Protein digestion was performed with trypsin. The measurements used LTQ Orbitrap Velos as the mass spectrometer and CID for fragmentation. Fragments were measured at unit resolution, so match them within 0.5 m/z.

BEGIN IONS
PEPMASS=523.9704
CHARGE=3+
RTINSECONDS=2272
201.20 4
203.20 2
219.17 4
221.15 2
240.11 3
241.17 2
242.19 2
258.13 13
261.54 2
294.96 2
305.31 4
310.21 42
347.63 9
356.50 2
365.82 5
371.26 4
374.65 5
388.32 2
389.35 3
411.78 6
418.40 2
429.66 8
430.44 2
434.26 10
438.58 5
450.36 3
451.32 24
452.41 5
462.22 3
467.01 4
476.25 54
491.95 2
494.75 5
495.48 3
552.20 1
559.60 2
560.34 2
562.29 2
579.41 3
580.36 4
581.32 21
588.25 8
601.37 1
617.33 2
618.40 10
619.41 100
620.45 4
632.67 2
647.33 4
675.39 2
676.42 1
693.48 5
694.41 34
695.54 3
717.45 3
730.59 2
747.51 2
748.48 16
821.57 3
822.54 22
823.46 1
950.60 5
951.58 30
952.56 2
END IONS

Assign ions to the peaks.
- 619.41: y3
- 476.25: b5++
- 310.21: y3++
- 694.41: b3
- 951.58: b5
- 451.32: y1
- 822.54: b4
- 581.32: b2
- 748.48: y4
- 434.26: b1
- 347.63: b3++
- 429.66: y5-H2O++
- 411.78: b4++
- 374.65: y4++
- 452.41: y1 iso1
- 620.45: y3 iso1
- 495.48: y6++
- 695.54: b3 iso1
- 952.56: b5 iso1
- 823.46: b4 iso1

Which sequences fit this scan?
(itraq8)-EFIQEPAK(itraq8)
Match probability: 99%

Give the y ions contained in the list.
y1, y3, y4 and y6.

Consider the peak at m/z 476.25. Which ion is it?
m/z 476.25 represents b5++, namely the first 5 residues (EFIQE), charge 2+.

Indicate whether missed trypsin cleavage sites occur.
The peptide contains none.